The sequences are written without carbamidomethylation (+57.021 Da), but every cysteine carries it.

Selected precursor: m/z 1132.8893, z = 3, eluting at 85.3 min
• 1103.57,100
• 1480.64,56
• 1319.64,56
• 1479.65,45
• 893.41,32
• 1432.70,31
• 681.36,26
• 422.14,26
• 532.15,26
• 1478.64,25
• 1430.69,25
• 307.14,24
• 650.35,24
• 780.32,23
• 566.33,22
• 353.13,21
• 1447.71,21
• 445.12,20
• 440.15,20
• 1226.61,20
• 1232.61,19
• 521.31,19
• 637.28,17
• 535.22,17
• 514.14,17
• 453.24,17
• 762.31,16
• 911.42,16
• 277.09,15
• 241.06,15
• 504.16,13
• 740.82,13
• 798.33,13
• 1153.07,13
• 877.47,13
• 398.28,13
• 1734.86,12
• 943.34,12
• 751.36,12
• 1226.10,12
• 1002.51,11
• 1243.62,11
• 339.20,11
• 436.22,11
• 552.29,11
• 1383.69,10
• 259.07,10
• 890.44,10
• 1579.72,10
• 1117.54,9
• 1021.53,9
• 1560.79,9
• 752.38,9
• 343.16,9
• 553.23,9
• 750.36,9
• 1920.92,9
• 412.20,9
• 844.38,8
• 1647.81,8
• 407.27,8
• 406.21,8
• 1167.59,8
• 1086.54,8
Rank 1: EM(+15.99)YLSGTIPGAINIDASSIQSEPENIENFIK (99%)
Error: +0.5 ppm | Bond coverage: 17 of 30 | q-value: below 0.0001 | Order not fixed by the main ion series: E1-M2, S5-T7, P9-I14, D15-A16, P23-E24, N25-I26, F29-K31
Fragment ions: 259.07: b2-H2O, 277.09: b2, 339.20: internal IPGA, 343.16: internal NID, 407.27: y3, 422.14: b3-H2O, 440.15: b3, 453.24: internal PGAIN, 521.31: y4, 535.22: b4-H2O, 552.29: y9++, 553.23: b4, 566.33: internal PGAINI, 650.35: y5, 780.32: b7-H2O, 798.33: b7, 877.47: y7, 893.41: b8-H2O, 911.42: b8, 1086.54: y9-NH3, 1103.57: y9, 1232.61: y10, 1243.62: y23++, 1319.64: y11, 1430.69: y12-NH3, 1447.71: y12, 1560.79: y13, 1647.81: y14, 1734.86: y15, 1920.92: y17

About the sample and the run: Sample organism: Entamoeba histolytica HM-1:IMSS. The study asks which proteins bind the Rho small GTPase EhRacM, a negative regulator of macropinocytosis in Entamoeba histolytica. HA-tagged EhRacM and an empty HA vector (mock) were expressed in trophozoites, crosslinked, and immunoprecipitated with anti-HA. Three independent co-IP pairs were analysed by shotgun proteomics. Recorded for this sample: strain: HM-1:IMSS; material: trophozoites; genotype: HA-EhRacM overexpression; treatment: DSP crosslinking; medium: BIS medium; extract: anti-HA co-immunoprecipitation eluate. Protein cleavage by trypsin. The data come from Orbitrap Fusion Lumos.